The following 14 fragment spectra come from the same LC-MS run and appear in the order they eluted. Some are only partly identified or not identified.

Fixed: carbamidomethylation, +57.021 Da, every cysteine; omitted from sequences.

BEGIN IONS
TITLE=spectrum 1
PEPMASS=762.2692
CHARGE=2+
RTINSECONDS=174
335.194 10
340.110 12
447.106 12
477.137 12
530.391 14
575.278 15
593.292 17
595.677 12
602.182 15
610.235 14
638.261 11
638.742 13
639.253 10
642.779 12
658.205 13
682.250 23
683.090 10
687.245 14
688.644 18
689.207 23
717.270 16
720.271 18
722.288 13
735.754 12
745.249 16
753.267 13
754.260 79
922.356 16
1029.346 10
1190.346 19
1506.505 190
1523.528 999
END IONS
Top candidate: CSGCHSY[Phospho]QESTK (very likely, 85%)
Intensity explained: 69%
Bonds covered: 6 of 11
Protein match: Ubiquitin carboxyl-terminal hydrolase 22 (USP22, Q9UPT9)
Measured neutral mass: 1522.524 Da
Residues the ladder does not order: C4-H5, Y7-E9, S10-K12
Marked peaks: 335.194 = y3, 922.356 = y7, 610.235 = y9 2+, 638.742 = y10 2+, 682.250 = y11 2+, 602.182 = b5, 689.207 = b6, 575.278 = y5-NH3, 447.106 = b4-H2O, 753.267 = p-H2O 2+, 1523.528 = p

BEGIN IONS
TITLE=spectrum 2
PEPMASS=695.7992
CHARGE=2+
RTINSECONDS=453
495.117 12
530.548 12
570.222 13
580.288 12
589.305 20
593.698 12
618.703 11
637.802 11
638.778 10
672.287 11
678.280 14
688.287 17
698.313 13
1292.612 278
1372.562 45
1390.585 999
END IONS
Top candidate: DSRVS[Phospho]TSSQESK (long shot, 10%); or DS[Phospho]RVSTSSQESK (long shot, 10%); or DSRVSTSSQES[Phospho]K (long shot, 10%); or DSRVSTS[Phospho]SQESK (long shot, 10%)
Measured neutral mass: 1389.584 Da
Marked peaks for the leading candidate: 589.305 = y11-H3PO4 2+, 570.222 = b10-H2O 2+, 1390.585 = p

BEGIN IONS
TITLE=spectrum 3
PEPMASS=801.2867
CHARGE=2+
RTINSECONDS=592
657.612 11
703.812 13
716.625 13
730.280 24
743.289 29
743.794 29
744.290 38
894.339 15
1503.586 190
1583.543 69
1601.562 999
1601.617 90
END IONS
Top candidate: unidentified
Measured neutral mass: 1600.559 Da

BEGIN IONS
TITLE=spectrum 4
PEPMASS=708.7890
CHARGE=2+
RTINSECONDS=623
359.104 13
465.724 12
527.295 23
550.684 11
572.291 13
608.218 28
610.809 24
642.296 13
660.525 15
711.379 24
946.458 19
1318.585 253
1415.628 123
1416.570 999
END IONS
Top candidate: S[Phospho]RSQS[Phospho]PSPSPAR (long shot, 30%); or SRS[Phospho]QS[Phospho]PSPSPAR (long shot, 20%); or S[Phospho]RS[Phospho]QSPSPSPAR (long shot, 5%)
Measured neutral mass: 1415.563 Da
Marked peaks for the leading candidate: 527.295 = y5, 711.379 = y7, 608.218 = b5-H3PO4, 1416.570 = p

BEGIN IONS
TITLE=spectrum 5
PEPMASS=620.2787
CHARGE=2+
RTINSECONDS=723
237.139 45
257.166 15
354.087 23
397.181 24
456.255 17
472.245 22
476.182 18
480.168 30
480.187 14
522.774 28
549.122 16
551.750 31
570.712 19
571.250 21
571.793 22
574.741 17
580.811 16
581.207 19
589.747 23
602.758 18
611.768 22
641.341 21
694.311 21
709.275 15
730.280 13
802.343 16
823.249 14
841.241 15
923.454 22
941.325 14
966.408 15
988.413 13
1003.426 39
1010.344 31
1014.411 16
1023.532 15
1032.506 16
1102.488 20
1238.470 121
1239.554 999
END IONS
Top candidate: HVY[Phospho]TQQEVR (very likely, 90%)
Intensity explained: 66%
Bonds covered: 5 of 8
Protein match: Polyphosphoinositide phosphatase (FIG4, Q92562)
Measured neutral mass: 1238.543 Da
Residues the ladder does not order: Q6-R9
Marked peaks: 1003.426 = y7, 1102.488 = y8, 551.750 = y8 2+, 237.139 = b2, 480.168 = b3, 581.207 = b4, 709.275 = b5, 257.166 = y2-NH3, 641.341 = y5-H2O, 611.768 = p-NH3 2+, 1239.554 = p

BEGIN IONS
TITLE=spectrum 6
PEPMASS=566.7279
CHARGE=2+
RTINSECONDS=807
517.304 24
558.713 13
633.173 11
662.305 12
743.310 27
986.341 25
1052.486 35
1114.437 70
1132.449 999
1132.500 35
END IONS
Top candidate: RLETY[Phospho]Y[Phospho]K (very likely, 90%)
Intensity explained: 85%
Bonds covered: 3 of 6
Protein match: Adenylate kinase isoenzyme 1 (AK1, P00568)
Measured neutral mass: 1131.441 Da
Residues the ladder does not order: R1-T4
Marked peaks: 633.173 = y3, 743.310 = b5, 986.341 = b6, 1132.449 = p

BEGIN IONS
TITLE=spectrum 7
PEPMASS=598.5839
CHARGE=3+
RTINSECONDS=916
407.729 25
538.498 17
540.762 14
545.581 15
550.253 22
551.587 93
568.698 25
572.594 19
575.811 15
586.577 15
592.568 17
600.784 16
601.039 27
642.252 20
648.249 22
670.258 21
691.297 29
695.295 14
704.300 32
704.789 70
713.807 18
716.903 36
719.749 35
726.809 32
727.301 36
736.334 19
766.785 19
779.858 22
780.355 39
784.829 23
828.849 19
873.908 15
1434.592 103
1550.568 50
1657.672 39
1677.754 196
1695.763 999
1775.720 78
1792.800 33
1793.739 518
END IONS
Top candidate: HSENETS[Phospho]DREDGLPK (toss-up, 45%); or HSENET[Phospho]SDREDGLPK (long shot, 30%); or HS[Phospho]ENETSDREDGLPK (long shot, 15%)
Protein match: Protein IWS1 homolog (IWS1, Q96ST2)
Measured neutral mass: 1792.730 Da
Marked peaks for the leading candidate: 407.729 = y7 2+, 828.849 = y14 2+, 568.698 = b9 2+, 1550.568 = b13, 736.334 = y13-H3PO4 2+, 779.858 = y14-H3PO4 2+, 670.258 = b12-H3PO4 2+, 726.809 = b13-H3PO4 2+, 766.785 = b13-H2O 2+, 592.568 = p-H2O 3+, 1793.739 = p, 780.355 = y14-H3PO4 2+ isotope

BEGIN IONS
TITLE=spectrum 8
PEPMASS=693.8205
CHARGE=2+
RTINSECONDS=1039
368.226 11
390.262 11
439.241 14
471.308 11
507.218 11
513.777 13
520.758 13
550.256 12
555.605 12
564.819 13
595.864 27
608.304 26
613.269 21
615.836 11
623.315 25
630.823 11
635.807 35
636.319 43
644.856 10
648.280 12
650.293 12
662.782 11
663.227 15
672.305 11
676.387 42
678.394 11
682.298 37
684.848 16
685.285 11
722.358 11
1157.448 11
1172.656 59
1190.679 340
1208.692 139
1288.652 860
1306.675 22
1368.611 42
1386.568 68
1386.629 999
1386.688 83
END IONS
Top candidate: TVLRHS[Phospho]GS[Phospho]LTR (long shot, 30%); or TVLRHS[Phospho]GSLT[Phospho]R (long shot, 15%); or T[Phospho]VLRHSGS[Phospho]LTR (long shot, 10%); or T[Phospho]VLRHSGSLT[Phospho]R (long shot, 5%)
Measured neutral mass: 1385.626 Da
Marked peaks for the leading candidate: 613.269 = y5, 682.298 = y6-H3PO4, 676.387 = b6-H3PO4, 1386.629 = p

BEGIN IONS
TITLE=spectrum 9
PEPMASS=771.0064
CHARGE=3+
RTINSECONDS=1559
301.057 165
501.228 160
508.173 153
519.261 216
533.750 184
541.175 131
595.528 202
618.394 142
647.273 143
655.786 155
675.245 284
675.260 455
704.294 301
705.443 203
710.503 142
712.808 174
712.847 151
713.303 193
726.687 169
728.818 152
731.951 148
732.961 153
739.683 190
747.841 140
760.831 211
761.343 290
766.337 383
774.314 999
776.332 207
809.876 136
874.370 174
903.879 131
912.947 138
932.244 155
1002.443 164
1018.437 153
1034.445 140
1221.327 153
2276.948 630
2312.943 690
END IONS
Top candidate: YLTEHPDPNNENIVGY[Phospho]NNK (toss-up, 60%)
Measured neutral mass: 2309.997 Da
Marked peaks: 675.245 = y5, 774.314 = y6, 501.228 = y8 2+, 655.786 = b11 2+, 712.808 = b12 2+, 647.273 = b11-NH3 2+, 704.294 = b12-NH3 2+, 760.831 = b13-NH3 2+, 809.876 = b14-H2O 2+, 713.303 = b12 2+ isotope

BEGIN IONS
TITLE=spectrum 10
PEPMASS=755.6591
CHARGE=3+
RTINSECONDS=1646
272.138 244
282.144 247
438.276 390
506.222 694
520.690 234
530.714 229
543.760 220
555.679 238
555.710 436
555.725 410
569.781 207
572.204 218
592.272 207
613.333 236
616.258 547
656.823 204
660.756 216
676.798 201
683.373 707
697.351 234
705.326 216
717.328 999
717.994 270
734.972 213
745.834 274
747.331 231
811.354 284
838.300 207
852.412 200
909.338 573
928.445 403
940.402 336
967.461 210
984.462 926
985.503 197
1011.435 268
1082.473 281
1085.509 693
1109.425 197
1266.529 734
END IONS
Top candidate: [Acetyl]-S[Phospho]DEREVAEAATGEDASSPPPK (very likely, 90%)
Intensity explained: 47%
Bonds covered: 7 of 20
Protein match: Synaptic vesicle membrane protein VAT-1 homolog (VAT1, Q99536)
Measured neutral mass: 2263.955 Da
Residues the ladder does not order: S1-V6, E8-A9, G12-D14, A15-S17, P18-K21
Marked peaks: 438.276 = y4, 683.373 = y7, 984.462 = y10, 1085.509 = y11, 838.300 = b6, 909.338 = b7, 1109.425 = b9, 569.781 = y12-H2O 2+, 705.326 = y15-H2O 2+, 811.354 = b7-H3PO4, 940.402 = b8-H3PO4, 1011.435 = b9-H3PO4, 506.222 = b9-H3PO4 2+, 1082.473 = b10-H3PO4, 592.272 = b11-H3PO4 2+, 660.756 = b12-H2O 2+, 282.144 = internal SPP

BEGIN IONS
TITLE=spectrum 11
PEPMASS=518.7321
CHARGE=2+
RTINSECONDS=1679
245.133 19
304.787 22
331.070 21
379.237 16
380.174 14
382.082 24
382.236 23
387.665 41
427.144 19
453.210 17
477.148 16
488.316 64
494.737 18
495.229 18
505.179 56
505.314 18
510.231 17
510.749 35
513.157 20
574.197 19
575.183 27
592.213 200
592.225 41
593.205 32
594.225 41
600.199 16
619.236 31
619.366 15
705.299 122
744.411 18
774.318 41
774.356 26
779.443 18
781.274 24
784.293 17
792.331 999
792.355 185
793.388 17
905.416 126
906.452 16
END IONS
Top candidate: MISLSY[Phospho]SR (near certain, 99%)
Intensity explained: 67%
Bonds covered: 5 of 7
Protein match: 26S proteasome non-ATPase regulatory subunit 3 (PSMD3, O43242)
Measured neutral mass: 1035.450 Da
Residues the ladder does not order: Y6-R8
Marked peaks: 505.179 = y3, 592.213 = y4, 705.299 = y5, 792.331 = y6, 905.416 = y7, 453.210 = y7 2+, 245.133 = b2, 575.183 = y4-NH3, 774.318 = y6-H2O, 387.665 = y6-H2O 2+, 331.070 = internal SY[Phospho]

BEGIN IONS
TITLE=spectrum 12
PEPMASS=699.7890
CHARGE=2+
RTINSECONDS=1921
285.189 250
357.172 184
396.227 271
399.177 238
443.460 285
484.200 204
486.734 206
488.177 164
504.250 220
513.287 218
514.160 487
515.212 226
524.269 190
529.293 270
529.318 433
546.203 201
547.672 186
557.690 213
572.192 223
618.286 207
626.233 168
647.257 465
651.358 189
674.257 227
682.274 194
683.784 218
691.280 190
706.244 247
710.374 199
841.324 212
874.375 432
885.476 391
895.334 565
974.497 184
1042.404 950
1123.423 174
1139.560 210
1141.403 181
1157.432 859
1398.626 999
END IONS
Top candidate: IQDFNDTFY[Phospho]R (very likely, 85%)
Intensity explained: 26%
Bonds covered: 4 of 9
Protein match: NEDD8-activating enzyme E1 catalytic subunit (UBA3, Q8TBC4)
Measured neutral mass: 1397.563 Da
Residues the ladder does not order: I1-Q2, D6-R10
Marked peaks: 895.334 = y6, 1042.404 = y7, 1157.432 = y8, 357.172 = b3, 504.250 = b4, 618.286 = b5, 691.280 = p-NH3 2+

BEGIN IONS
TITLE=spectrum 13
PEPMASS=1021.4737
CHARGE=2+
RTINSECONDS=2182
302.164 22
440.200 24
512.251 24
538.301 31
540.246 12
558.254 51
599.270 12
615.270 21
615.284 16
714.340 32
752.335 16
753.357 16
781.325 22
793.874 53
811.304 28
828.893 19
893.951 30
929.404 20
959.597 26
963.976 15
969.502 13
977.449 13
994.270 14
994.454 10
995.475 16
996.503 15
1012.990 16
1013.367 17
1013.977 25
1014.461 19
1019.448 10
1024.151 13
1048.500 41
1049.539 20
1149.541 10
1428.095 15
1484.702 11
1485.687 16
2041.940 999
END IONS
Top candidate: EGAGAATGPGPQPGLY[Phospho]SYIR (likely, 80%); or EGAGAATGPGPQPGLYSY[Phospho]IR (long shot, 5%)
Protein match: tRNA (uracil-5-)-methyltransferase homolog A (TRMT2A, Q8IZ69)
Measured neutral mass: 2040.933 Da
Marked peaks for the leading candidate: 538.301 = y4, 781.325 = y5, 1048.500 = y8, 714.340 = y12 2+, 1484.702 = y13, 828.893 = y15 2+, 558.254 = b7, 615.270 = b8, 994.454 = b12, 540.246 = b7-H2O, 977.449 = b12-NH3, 2041.940 = p

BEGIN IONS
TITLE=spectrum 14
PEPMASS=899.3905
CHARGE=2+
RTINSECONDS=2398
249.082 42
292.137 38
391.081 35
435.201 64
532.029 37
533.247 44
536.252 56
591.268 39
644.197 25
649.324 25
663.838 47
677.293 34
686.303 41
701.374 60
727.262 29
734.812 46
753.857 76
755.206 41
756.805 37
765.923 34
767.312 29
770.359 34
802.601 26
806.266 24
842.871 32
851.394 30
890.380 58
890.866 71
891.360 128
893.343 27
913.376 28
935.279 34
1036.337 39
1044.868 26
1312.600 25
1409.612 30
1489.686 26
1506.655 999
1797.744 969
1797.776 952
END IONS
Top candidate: YQPSY[Phospho]DTTILTEMR (likely, 70%); or YQPSYDTT[Phospho]ILTEMR (long shot, 5%); or YQPSYDT[Phospho]TILTEMR (long shot, 5%)
Protein match: Upstream-binding protein 1 (UBP1, Q9NZI7)
Measured neutral mass: 1796.766 Da
Marked peaks for the leading candidate: 435.201 = y3, 536.252 = y4, 649.324 = y5, 1409.612 = y11, 1506.655 = y12, 890.380 = p-H2O 2+, 890.866 = p-NH3 2+, 1797.776 = p, 644.197 = internal PSY[Phospho]DT, 891.360 = p-NH3 2+ isotope

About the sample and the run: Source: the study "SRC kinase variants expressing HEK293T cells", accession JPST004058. Taxon: Homo sapiens. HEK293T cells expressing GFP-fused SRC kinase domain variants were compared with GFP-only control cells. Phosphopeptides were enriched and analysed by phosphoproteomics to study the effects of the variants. Conditions of this sample: strain: HEK293T; material: cell lysate; extract: TiO2 phosphopeptide enrichment. Enzyme used for proteolysis: trypsin.